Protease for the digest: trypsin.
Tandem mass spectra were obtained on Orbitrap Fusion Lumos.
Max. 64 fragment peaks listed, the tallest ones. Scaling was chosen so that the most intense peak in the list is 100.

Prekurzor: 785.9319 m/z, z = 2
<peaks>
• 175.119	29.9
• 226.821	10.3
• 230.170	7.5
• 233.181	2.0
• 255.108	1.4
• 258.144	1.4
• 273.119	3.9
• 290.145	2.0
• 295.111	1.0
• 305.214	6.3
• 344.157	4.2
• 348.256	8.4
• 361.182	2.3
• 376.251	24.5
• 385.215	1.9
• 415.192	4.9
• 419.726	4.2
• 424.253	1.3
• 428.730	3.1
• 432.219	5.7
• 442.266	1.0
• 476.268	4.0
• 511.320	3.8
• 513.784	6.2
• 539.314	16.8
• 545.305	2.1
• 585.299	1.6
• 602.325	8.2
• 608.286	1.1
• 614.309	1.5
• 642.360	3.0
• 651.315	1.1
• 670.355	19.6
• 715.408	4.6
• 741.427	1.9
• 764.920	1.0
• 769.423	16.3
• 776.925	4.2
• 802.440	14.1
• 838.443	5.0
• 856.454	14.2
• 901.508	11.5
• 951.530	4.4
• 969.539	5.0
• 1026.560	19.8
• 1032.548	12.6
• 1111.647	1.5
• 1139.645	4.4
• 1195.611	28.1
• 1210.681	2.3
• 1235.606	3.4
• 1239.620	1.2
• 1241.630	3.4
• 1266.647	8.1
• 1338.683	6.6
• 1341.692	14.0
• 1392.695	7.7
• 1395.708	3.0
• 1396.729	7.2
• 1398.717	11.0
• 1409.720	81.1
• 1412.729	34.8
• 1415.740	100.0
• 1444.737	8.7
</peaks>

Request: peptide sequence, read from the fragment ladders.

A neutral mass of 1569.849 Da follows from the precursor at m/z 785.9319 with charge 2+.

y series (read from the C-terminus; start 19.018, water plus a proton):
y1 175.119: +156.101 = R
y2 290.145: +115.026 = D
y3 361.182: +71.037 = A
y4 432.219: +71.037 = A
y5 545.305: +113.086 = L/I
y6 602.325: +57.020 = G
y7 715.408: +113.083 = L/I
y8 802.440: +87.032 = S
y9 901.508: +99.068 = V
y10 1032.548: +131.040 = M
y11 1195.611: +163.063 = Y
Step from the last y ion to MH+: 375.25 = A with the terminal +304.21

Start at 1.007 (a proton) and follow the b series from the N-terminus:
b1 376.251: +375.244 = A with the terminal +304.21
b2 539.314: +163.063 = Y
b3 670.355: +131.041 = M
b4 769.423: +99.068 = V
b5 856.454: +87.031 = S
b6 969.539: +113.085 = L/I
b7 1026.560: +57.021 = G
b8 1139.645: +113.085 = L/I
b9 1210.681: +71.036 = A
Last b ion to MH+ minus water: 342.16 = a gap that fits R + W (order open)

With a calculated mass of 1569.851 Da, (+304.21)-AYMVSLGIAADR is the matched peptide. Caveat: nothing in these steps tells L from I.

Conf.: firm
Peak labels:
175.119: y1
258.144: SLG internal
273.119: y2-NH3
290.145: y2
295.111: YM internal
305.214: cleaved tag
344.157: y3-NH3
348.256: a1
361.182: y3
376.251: b1
415.192: y4-NH3
432.219: y4
511.320: a2
539.314: b2
545.305: y5
585.299: y6-NH3
602.325: y6
642.360: a3
670.355: b3
715.408: y7
741.427: a4
769.423: b4
776.925: parent-H2O^2
802.440: y8
838.443: b5-H2O
856.454: b5
901.508: y9
951.530: b6-H2O
969.539: b6
1026.560: b7
1032.548: y10
1111.647: a8
1139.645: b8
1195.611: y11
1210.681: b9